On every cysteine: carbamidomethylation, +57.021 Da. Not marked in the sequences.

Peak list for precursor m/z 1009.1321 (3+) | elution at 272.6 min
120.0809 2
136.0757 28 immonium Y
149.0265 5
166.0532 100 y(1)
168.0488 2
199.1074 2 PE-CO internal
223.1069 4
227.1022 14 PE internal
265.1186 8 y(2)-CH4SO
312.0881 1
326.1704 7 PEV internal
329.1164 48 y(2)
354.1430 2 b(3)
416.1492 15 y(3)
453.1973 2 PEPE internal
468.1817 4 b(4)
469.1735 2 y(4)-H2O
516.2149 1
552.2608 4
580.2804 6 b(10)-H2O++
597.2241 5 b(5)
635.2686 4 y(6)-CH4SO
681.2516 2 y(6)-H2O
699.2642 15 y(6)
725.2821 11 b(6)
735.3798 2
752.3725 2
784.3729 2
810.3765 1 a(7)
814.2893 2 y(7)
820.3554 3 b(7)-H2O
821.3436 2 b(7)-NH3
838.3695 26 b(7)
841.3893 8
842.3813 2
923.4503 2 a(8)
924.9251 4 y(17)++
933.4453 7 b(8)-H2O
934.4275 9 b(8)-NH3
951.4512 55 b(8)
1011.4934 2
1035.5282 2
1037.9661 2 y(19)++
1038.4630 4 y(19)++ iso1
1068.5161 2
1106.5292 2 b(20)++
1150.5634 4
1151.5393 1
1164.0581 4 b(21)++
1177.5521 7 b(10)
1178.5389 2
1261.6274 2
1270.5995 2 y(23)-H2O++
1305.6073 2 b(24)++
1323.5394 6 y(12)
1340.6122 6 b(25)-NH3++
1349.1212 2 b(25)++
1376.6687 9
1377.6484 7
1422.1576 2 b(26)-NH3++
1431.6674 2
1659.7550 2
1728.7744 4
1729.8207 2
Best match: TDHNEQLIPEPEVSITSAHIDPDASYM(ox)
Est. probability: 99%
Also possible: -
Formula: C129H197N33O49S; Precursor error: +2.8 ppm; Intensity explained: 85%; Source protein: Target of rapamycin complex subunit LST8 (MLST8, Q9BVC4); Measured neutral mass: 3024.374 Da

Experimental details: Biological source: Homo sapiens. Conditions of this sample: extract: multidrug inhibitor bead kinase enrichment; method: 2 m monolithic silica-C18 column, Q Exactive. Spectra were acquired by HCD fragmentation.